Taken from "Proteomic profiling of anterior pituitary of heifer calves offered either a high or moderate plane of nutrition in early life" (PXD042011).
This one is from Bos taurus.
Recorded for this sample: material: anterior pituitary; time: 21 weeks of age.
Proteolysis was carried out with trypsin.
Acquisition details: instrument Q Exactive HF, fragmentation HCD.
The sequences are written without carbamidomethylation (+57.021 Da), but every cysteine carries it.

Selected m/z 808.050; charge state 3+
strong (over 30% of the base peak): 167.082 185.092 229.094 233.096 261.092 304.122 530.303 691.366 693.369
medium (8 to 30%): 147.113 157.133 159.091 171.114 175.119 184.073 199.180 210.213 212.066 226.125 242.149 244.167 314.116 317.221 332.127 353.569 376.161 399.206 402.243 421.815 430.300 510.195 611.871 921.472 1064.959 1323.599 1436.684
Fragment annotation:
175.119	y1 +R
402.243	y3 +NL
530.303	y4 +Q
693.369	y5 +Y
921.472	y7 +DI
1323.599	y11
1436.684	y12 +L
261.092	b2 +EM
332.127	b3 +A
314.116	b3-H2O
233.096	a2
Proposed sequence: EMAIQEFHLTDADDIYQNLR 90%
Modified residues: none | Formula: C105H160N28O36S | Species: Bos taurus | Measured neutral mass: 2421.128 Da